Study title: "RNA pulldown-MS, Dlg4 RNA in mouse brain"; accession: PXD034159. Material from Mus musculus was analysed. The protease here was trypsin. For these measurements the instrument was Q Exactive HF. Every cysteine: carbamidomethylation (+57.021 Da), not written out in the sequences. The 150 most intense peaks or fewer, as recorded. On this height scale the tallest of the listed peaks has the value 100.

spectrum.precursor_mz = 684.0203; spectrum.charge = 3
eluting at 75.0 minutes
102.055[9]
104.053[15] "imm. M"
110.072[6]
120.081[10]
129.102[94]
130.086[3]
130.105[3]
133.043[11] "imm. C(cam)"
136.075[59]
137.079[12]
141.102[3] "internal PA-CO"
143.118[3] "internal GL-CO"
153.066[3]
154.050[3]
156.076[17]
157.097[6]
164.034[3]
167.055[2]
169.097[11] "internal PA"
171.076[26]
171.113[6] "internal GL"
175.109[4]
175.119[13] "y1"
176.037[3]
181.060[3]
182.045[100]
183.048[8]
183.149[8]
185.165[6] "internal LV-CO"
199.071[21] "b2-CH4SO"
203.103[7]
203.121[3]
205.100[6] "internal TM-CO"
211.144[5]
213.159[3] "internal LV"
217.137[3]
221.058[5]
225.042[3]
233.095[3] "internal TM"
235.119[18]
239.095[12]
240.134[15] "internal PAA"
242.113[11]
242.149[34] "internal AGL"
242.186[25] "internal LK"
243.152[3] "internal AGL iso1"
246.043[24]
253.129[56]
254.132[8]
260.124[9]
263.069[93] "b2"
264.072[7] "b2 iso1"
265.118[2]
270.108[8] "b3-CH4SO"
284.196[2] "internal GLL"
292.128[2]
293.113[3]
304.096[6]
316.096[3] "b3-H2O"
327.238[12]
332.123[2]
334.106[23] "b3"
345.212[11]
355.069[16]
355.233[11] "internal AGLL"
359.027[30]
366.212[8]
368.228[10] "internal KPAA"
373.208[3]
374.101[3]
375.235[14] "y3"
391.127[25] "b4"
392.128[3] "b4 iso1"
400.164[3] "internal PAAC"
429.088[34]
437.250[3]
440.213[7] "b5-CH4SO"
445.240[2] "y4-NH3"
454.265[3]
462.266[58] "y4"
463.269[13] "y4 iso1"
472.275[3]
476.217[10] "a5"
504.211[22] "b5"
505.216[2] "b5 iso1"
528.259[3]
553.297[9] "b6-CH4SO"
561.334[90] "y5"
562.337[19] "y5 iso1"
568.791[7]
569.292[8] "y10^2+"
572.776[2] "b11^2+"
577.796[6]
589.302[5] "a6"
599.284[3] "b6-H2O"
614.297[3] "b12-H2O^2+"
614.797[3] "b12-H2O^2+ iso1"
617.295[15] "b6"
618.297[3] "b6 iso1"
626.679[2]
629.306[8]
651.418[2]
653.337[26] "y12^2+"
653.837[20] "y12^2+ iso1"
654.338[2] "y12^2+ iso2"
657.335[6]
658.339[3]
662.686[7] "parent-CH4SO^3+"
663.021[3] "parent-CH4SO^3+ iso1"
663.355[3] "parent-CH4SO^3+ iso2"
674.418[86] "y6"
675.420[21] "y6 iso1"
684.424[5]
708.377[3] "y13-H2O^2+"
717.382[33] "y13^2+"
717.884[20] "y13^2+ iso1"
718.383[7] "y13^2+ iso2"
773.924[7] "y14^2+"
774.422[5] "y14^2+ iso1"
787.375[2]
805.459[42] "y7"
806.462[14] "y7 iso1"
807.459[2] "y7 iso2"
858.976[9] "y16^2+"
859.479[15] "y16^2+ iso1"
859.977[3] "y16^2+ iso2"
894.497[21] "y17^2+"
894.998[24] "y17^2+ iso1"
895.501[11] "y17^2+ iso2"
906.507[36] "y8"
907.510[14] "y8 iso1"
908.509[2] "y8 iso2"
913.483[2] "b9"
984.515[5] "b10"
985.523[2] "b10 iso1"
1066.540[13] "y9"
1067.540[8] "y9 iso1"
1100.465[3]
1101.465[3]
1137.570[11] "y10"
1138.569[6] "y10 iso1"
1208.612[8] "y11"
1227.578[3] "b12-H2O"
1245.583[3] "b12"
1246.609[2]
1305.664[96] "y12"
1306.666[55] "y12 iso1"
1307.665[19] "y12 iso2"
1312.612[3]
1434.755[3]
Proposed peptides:
- DM[+15.9949]AGLLKPAACTMLVSSLR: very strong
Formula: C86H152N24O27S3; Monoisotopic mass: 2049.0421 Da; Observed mass: 2049.039 Da